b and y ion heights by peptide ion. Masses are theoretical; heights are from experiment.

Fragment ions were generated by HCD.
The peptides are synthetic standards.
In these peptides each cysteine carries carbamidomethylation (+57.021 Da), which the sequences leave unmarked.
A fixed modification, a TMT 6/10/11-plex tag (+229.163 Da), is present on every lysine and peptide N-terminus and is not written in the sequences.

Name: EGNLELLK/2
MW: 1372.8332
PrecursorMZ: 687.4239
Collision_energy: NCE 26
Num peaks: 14
359.213 579 b1
376.276 999 y1
416.234 130 b2
489.360 440 y2
530.277 250 b3
602.444 789 y3
643.361 460 b4
731.486 450 y4
772.404 769 b5
844.570 250 y5
885.488 360 b6
958.613 140 y6
998.572 559 b7
1015.635 420 y7

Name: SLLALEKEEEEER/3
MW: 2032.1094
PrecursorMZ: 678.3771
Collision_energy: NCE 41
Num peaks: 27
175.119 999 y1
304.162 829 y2
317.202 769 b1
430.286 719 b2
433.204 220 y3
543.370 689 b3
562.247 210 y4
589.299 140 y7²⁺
607.400 120 b7²⁺
614.407 739 b4
671.921 150 b8²⁺
691.289 300 y5
710.362 60 y9²⁺
727.492 230 b5
736.442 180 b9²⁺
745.880 90 y10²⁺
800.964 190 b10²⁺
802.422 70 y11²⁺
820.332 120 y6
856.534 230 b6
858.964 40 y12²⁺
865.485 90 b11²⁺
930.006 140 b12²⁺
1177.590 60 y7
1306.632 80 y8
1419.716 70 y9
1490.754 110 y10

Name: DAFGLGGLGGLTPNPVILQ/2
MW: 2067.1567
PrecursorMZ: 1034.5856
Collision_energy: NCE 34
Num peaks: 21
147.076 549 y1
260.160 450 y2
345.197 120 b1
373.245 80 y3
416.234 130 b2
563.303 230 b3
569.366 230 y5
620.324 220 b4
733.408 370 b5
780.461 80 y7
790.430 260 b6
847.451 360 b7
881.509 40 y8
960.535 450 b8
1017.557 260 b9
1074.578 490 b10
1187.662 589 b11
1288.710 999 b12
1499.806 280 b14
1695.927 30 b16
1809.011 20 b17

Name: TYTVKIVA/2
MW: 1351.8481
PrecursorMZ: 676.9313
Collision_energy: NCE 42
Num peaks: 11
331.218 629 b1
494.281 390 b2
526.331 999 b5²⁺
582.873 410 b6²⁺
595.329 709 b3
632.407 130 b7²⁺
659.465 310 y4
694.397 490 b4
758.534 100 y5
859.581 110 y6
1022.645 80 y7

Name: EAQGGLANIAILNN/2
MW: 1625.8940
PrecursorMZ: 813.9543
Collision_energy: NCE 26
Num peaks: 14
133.061 80 y1
247.104 879 y2
360.188 999 y3
473.272 280 y4
544.309 160 y5
558.308 120 b3
672.351 80 b5
785.435 320 b6
856.473 320 b7
970.516 519 b8
1083.600 519 b9
1154.637 879 b10
1267.721 799 b11
1380.805 280 b12

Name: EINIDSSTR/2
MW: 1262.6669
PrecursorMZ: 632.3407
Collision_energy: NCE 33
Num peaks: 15
175.119 220 y1
276.167 20 y2
359.213 250 b1
450.231 999 y4
472.297 130 b2
565.258 50 y5
586.340 220 b3
678.342 40 y6
699.424 100 b4
792.385 130 y7
814.451 769 b5
901.483 120 b6
905.469 210 y8
988.515 80 b7
1089.562 80 b8

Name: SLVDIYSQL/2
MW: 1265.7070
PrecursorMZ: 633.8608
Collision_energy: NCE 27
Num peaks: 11
132.102 20 y1
260.160 160 y2
347.193 160 y3
430.286 30 b2
510.256 40 y4
529.355 80 b3
644.382 500 b4
757.466 999 b5
920.529 599 b6
1007.561 240 b7
1135.620 20 b8

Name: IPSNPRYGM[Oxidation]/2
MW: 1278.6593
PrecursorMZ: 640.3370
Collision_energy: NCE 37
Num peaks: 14
166.053 86 y1
223.075 62 y2
343.254 999 b1
386.138 25 y3
440.307 12 b2
447.772 173 b6²⁺
527.339 74 b3
529.303 12 b7²⁺
557.814 37 b8²⁺
639.292 37 y5
641.382 395 b4
738.435 25 b5
840.367 25 y7
937.420 234 y8

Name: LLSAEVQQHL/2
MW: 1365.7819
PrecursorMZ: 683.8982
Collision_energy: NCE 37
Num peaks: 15
269.161 909 y2
343.254 280 b1
397.219 50 y3
456.338 230 b2
525.278 30 y4
543.370 190 b3
614.407 240 b4
618.351 50 b9²⁺
624.346 30 y5
743.450 999 b5
842.518 450 b6
911.458 10 y8
970.577 340 b7
1024.542 10 y9
1098.636 190 b8

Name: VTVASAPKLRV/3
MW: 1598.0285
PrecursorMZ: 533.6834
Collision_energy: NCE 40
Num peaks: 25
118.086 10 y1
274.187 40 y2
329.239 589 b1
387.271 90 y3
421.295 210 y5²⁺
430.286 549 b2
456.813 70 y6²⁺
500.329 599 y7²⁺
529.355 779 b3
535.848 330 y8²⁺
585.382 250 y9²⁺
600.392 649 b4
606.889 500 b8²⁺
635.906 999 y10²⁺
663.431 250 b9²⁺
687.424 549 b5
744.529 40 y4
758.461 250 b6
841.582 300 y5
912.619 90 y6
999.651 200 y7
1070.688 310 y8
1169.757 100 y9
1212.772 30 b8
1270.804 130 y10

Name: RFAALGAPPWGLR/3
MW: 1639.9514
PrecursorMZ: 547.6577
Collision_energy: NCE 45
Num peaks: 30
175.119 779 y1
193.639 190 b1²⁺
267.173 90 b2²⁺
288.203 60 y2
302.692 150 b3²⁺
314.682 190 y5²⁺
338.211 200 b4²⁺
345.224 240 y3
363.208 90 y6²⁺
386.271 190 b1
394.753 150 b5²⁺
423.263 549 b6²⁺
458.782 470 b7²⁺
507.308 120 b8²⁺
531.304 440 y4
533.340 50 b2
555.835 20 b9²⁺
604.377 160 b3
628.357 999 y5
675.414 250 b4
725.409 390 y6
788.498 70 b5
796.446 50 y7
845.519 430 b6
853.468 220 y8
916.557 160 b7
966.552 50 y9
1037.589 30 y10
1108.626 30 y11
1255.695 20 y12

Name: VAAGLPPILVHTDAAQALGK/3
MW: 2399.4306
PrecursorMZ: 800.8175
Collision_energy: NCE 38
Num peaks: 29
329.239 90 b1
376.276 90 y1
400.276 60 b2
433.297 250 y2
471.313 80 b3
528.334 310 b4
546.381 180 y3
617.418 180 y4
620.846 70 y10²⁺
641.418 999 b5
649.413 40 b11²⁺
699.937 20 b12²⁺
738.471 40 b6
745.477 100 y5
757.451 80 b13²⁺
792.969 40 b14²⁺
816.514 110 y6
828.488 20 b15²⁺
880.517 60 y15²⁺
887.551 100 y7
892.517 20 b16²⁺
928.036 10 b17²⁺
948.608 110 b8
1002.578 100 y8
1061.692 80 b9
1103.626 140 y9
1160.760 80 b10
1240.685 80 y10
1339.753 20 y11

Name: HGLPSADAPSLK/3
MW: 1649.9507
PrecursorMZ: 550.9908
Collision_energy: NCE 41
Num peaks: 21
184.118 10 b1²⁺
212.629 20 b2²⁺
269.171 50 b3²⁺
317.697 20 b4²⁺
337.226 120 y4²⁺
361.213 50 b5²⁺
367.229 160 b1
376.276 460 y1
424.251 460 b2
454.245 60 b7²⁺
465.777 10 y7²⁺
489.360 280 y2
537.335 999 b3
576.392 539 y3
673.445 470 y4
721.419 40 b5
744.482 40 y5
792.457 30 b6
859.509 20 y6
907.484 190 b7
978.521 20 b8

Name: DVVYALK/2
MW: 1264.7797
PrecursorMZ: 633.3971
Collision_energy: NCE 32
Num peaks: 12
345.197 699 b1
376.276 480 y1
444.266 599 b2
489.360 410 y2
543.334 809 b3
560.397 599 y3
706.397 519 b4
723.460 999 y4
777.434 609 b5
822.529 769 y5
890.518 430 b6
921.597 410 y6